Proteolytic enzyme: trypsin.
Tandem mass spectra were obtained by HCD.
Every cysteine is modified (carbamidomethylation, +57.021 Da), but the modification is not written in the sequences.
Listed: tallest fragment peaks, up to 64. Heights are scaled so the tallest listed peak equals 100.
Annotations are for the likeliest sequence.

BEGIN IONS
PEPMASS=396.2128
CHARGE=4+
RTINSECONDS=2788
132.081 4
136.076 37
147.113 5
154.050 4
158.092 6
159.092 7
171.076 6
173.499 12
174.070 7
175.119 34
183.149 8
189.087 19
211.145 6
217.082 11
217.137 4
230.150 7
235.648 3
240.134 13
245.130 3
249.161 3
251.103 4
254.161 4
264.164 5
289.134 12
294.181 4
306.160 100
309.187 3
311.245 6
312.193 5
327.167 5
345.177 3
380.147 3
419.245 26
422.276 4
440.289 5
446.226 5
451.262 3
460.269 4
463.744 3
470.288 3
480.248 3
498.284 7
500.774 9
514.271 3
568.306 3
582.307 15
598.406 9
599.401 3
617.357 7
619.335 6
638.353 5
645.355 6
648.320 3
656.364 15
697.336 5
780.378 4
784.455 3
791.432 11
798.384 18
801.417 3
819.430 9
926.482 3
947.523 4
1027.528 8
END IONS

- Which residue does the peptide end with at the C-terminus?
  R (arginine).

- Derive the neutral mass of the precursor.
  1580.822 Da, from (m/z − 1.00728) × 4.

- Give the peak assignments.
  y1 +R (175.119), y2 +M (306.160), y3 +L (419.245), y4 +Y (582.307), y5 +D (697.336), y6 +T (798.384), y7 +K (926.482), y7²⁺ (463.744), y8 +T (1027.528), y8²⁺ (514.271), y10²⁺ +PL (619.335), b2 +SE (217.082), b3 +K (345.177), b6 +PLT (656.364), b7 +K (784.455), b9²⁺ +TD (500.774), y1-NH3 (158.092), y2-NH3 (289.134), y6-H2O (780.378), b3-H2O (327.167), b6-H2O (638.353), a2 (189.087), int PL-CO (183.149), int PL (211.145), int LM-CO (217.137), int TK (230.150), int LM (245.130), int PLT-H2O (294.181), int PLT (312.193), int TDY (380.147), int KPLT (440.289), int TKTD (446.226), immonium Y (136.076)

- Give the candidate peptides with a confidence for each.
  SEKPLTKTDYLMR, probability 99%

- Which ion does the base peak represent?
  m/z 306.160, ion y2, the last 2 residues (MR), charge 1+.